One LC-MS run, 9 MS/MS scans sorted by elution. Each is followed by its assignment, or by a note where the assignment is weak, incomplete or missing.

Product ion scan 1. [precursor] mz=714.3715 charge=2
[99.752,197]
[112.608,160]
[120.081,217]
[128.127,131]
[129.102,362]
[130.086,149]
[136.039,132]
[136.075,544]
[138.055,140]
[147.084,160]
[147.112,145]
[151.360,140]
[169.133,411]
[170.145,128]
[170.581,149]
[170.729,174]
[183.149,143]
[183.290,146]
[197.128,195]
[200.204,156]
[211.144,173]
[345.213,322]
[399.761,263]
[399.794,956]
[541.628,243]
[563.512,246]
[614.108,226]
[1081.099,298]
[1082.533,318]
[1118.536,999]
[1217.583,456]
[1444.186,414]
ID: LPVAEDDQSKPTK
P(correct): 0.90
What each peak is:
  129.102 y1-H2O
  130.086 y1-NH3
  147.112 y1
  183.149 a2
  211.144 b2
  345.213 y3
  1118.536 y10
  1217.583 y11

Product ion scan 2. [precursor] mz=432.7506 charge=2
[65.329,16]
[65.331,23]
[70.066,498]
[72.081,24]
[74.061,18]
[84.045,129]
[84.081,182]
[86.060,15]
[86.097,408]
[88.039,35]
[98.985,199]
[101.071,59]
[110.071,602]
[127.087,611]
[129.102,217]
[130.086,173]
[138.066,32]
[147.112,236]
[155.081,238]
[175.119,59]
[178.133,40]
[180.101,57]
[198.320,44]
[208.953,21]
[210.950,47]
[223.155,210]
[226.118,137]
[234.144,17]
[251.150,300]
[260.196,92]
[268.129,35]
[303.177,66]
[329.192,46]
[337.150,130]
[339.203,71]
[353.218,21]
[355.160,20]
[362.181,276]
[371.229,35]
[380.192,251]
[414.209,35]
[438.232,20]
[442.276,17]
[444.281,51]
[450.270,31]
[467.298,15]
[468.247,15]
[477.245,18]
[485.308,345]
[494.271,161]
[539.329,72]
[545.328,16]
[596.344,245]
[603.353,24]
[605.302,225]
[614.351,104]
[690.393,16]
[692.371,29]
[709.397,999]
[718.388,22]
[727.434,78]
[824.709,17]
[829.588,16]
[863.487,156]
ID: HLEPQLK
P(correct): 0.99
What each peak is:
  70.066 P immonium
  84.045 E-H2O immonium
  84.081 K-NH3 immonium
  86.097 L/I immonium
  101.071 Q immonium
  110.071 H immonium
  129.102 y1-H2O
  130.086 y1-NH3
  147.112 y1
  223.155 a2
  226.118 int PQ
  251.150 b2
  260.196 y2
  337.150 int EPQ-H2O
  339.203 int PQL
  355.160 int EPQ
  362.181 b3-H2O
  371.229 y3-NH3
  380.192 b3
  467.298 y4-H2O
  468.247 int LEPQ
  477.245 b4
  485.308 y4
  596.344 y5-H2O
  605.302 b5
  614.351 y5
  690.393 a6
  718.388 b6
  727.434 y6

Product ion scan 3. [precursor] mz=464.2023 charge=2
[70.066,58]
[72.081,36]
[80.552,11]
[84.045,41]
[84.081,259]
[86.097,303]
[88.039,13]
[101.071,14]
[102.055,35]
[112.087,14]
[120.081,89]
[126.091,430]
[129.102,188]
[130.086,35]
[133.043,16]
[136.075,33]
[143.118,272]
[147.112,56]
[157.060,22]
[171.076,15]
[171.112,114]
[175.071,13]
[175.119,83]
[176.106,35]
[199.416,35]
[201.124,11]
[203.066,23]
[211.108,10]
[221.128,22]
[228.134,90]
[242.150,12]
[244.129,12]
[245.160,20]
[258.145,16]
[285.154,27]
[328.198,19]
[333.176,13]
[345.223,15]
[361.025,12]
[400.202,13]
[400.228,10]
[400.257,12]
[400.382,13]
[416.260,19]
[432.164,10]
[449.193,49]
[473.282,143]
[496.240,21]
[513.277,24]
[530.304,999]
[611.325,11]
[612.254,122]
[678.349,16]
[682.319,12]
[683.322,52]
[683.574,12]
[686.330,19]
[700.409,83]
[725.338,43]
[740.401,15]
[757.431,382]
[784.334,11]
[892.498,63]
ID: SDLYNC[Carbamidomethyl]R
P(correct): 0.90
What each peak is:
  86.097 L/I immonium
  88.039 D immonium
  112.087 R-NH3 immonium
  133.043 C(cam) immonium
  136.075 Y immonium
  175.071 a2
  175.119 y1
  203.066 b2
  432.164 y3-NH3
  449.193 y3
  612.254 y4
  725.338 y5

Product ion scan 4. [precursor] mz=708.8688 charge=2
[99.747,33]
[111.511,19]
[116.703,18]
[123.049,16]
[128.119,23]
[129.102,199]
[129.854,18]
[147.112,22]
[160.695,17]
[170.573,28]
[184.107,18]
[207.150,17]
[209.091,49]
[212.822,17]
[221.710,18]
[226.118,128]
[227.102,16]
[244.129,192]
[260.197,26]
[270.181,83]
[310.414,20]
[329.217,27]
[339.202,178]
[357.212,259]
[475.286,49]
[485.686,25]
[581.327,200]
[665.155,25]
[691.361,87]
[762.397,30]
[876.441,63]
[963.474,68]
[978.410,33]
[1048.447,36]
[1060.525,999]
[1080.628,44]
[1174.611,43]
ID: DKLPSNASESQLK
P(correct): 0.99
What each peak is:
  129.102 y1-H2O
  147.112 y1
  226.118 b2-H2O
  227.102 b2-NH3
  244.129 b2
  260.197 y2
  329.217 a3
  339.202 b3-H2O
  357.212 b3
  475.286 y4
  691.361 y6
  762.397 y7
  876.441 y8
  963.474 y9
  1060.525 y10

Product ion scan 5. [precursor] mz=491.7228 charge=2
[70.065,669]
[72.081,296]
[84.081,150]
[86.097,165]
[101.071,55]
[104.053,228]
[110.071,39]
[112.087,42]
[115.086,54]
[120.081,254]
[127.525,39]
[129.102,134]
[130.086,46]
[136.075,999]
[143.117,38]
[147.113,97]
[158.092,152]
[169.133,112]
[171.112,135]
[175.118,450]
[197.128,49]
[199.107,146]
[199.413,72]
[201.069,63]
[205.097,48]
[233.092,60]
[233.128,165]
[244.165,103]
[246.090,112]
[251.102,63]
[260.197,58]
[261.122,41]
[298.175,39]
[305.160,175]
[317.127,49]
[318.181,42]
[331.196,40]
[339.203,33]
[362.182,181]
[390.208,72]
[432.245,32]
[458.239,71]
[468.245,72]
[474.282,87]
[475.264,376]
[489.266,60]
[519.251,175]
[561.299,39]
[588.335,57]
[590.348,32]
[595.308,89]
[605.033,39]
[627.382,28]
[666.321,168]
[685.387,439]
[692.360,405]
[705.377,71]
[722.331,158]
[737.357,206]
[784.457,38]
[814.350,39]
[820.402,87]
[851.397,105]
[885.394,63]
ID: MNAFEGGTR
P(correct): 0.99
What each peak is:
  104.053 M immonium
  112.087 R-NH3 immonium
  120.081 F immonium
  158.092 y1-NH3
  175.118 y1
  246.090 b2
  317.127 b3
  390.208 y4
  519.251 y5
  666.321 y6
  737.357 y7
  851.397 y8
Probable co-eluting peptide: GAYPYTSPK (2+), giving y1 147.113, y2 244.165, y3 331.196, y4 432.245, y5 595.308, y6 692.360

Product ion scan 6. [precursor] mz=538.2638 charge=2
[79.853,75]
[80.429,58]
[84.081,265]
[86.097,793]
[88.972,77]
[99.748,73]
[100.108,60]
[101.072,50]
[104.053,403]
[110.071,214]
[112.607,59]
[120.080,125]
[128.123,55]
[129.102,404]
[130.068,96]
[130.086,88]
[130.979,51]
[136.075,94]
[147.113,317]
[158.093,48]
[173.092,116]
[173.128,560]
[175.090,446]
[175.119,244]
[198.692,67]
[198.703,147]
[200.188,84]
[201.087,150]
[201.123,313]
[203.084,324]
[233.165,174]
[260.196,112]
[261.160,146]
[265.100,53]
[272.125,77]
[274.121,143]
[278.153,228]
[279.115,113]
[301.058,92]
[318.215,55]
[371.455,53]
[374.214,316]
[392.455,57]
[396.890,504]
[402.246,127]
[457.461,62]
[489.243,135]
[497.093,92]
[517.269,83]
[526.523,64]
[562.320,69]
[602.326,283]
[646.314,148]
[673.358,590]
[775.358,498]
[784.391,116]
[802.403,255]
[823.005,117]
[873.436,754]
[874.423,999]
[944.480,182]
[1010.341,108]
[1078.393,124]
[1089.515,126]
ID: MAAEALDAQR
P(correct): 0.99
What each peak is:
  86.097 L/I immonium
  101.072 Q immonium
  104.053 M immonium
  158.093 y1-NH3
  175.090 a2
  175.119 y1
  203.084 b2
  272.125 int AAE
  274.121 b3
  374.214 y3
  489.243 y4
  602.326 y5
  673.358 y6
  784.391 y7-H2O
  802.403 y7
  873.436 y8
  944.480 y9

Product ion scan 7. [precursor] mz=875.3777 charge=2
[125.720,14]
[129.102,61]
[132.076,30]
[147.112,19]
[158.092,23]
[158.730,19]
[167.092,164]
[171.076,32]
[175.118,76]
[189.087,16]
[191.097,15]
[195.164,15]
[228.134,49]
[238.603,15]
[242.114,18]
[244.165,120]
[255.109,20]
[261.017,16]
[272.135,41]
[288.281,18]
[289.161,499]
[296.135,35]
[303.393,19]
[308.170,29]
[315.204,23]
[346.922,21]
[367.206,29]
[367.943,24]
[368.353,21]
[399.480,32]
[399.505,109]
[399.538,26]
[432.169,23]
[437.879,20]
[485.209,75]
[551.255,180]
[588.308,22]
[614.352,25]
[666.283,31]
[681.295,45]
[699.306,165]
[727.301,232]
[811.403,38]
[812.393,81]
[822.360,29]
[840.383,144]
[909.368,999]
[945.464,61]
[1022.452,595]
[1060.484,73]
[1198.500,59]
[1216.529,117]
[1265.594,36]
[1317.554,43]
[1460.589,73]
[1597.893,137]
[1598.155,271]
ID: LNTDDMDSNQTEAAPK
P(correct): 0.90
What each peak is:
  129.102 y1-H2O
  147.112 y1
  228.134 b2
  244.165 y2
  315.204 y3
  945.464 y9
  1060.484 y10

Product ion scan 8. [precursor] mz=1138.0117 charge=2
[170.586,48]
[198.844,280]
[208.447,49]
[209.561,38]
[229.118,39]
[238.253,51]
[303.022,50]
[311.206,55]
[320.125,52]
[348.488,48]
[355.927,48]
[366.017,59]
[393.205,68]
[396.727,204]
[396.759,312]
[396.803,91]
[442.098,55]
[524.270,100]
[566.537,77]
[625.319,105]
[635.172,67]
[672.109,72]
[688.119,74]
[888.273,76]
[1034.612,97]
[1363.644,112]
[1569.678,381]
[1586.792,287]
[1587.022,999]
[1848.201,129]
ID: SSVGFDITDDDAENLATFTEK
P(correct): 0.60
What each peak is:
  524.270 y4
  625.319 y5
  1569.678 y14

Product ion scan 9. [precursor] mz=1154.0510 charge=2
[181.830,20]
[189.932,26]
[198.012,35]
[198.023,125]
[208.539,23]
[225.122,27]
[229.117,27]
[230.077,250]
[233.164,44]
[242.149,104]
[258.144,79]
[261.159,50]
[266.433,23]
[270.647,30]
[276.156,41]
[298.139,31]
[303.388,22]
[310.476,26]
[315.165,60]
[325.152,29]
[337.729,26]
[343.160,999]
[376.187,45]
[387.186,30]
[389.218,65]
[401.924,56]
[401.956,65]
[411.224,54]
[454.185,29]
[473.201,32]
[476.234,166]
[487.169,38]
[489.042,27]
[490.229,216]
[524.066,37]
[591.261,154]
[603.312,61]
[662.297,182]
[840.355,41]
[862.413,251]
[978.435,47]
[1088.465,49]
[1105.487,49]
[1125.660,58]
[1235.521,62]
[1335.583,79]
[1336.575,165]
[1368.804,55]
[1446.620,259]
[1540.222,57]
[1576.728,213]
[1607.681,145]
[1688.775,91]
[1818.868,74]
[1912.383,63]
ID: NDLFLQLQTEQDSLADAEEK
P(correct): 0.99
What each peak is:
  229.117 int DL
  230.077 b2
  233.164 int LF-CO
  242.149 int LQ
  258.144 y2-H2O
  261.159 int LF
  276.156 y2
  315.165 a3
  325.152 b3-H2O
  343.160 b3
  376.187 int DLF
  387.186 y3-H2O
  389.218 int FLQ
  473.201 b4-NH3
  476.234 y4
  490.229 b4
  591.261 y5
  603.312 b5
  662.297 y6
  862.413 y8
  1088.465 y10-NH3
  1335.583 y12
  1446.620 y13-NH3
  1576.728 y14

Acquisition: organism=Schistosoma mansoni. Experimental condition: material: esophageal fragment of adult worm; time: adult, 45 days after mouse infection. Enzyme: trypsin. Recorded on Q Exactive HF.